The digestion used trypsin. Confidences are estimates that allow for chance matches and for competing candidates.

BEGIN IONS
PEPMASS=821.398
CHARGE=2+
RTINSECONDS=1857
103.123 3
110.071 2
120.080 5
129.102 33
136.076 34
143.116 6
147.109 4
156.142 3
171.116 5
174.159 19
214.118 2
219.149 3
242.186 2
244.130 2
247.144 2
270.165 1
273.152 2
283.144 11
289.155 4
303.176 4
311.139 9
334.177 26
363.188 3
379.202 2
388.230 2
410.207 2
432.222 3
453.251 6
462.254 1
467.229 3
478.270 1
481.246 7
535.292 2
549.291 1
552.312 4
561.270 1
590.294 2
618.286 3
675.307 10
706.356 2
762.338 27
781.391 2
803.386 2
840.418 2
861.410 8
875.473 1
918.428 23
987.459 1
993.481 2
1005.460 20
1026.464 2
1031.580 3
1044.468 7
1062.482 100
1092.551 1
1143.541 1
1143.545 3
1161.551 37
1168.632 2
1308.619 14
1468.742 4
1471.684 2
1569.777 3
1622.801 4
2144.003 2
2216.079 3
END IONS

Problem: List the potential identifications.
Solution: GIYFVGSGVSGGEEGAR [99%]

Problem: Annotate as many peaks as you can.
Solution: 120.080 F immonium | 136.076 Y immonium | 143.116 a2 | 171.116 b2 | 219.149 int. FV-CO | 244.130 int. VGS | 247.144 int. FV | 283.144 int. YF-CO | 303.176 y3 | 311.139 int. YF | 334.177 b3 | 410.207 int. YFV | 432.222 y4 | 453.251 a4 | 467.229 int. YFVG | 481.246 b4 | 561.270 y5 | 618.286 y6 | 675.307 y7 | 706.356 b7-H2O | 762.338 y8 | 781.391 b8 | 861.410 y9 | 918.428 y10 | 987.459 y11-H2O | 1005.460 y11 | 1044.468 y12-H2O | 1062.482 y12 | 1143.541 y13-H2O | 1161.551 y13 | 1308.619 y14 | 1471.684 y15

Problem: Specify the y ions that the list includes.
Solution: y3, y4, y5, y6, y7, y8, y9, y10, y11, y12, y13, y14 and y15.

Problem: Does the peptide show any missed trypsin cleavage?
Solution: No site was missed.

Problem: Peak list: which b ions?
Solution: b2, b3, b4 and b8.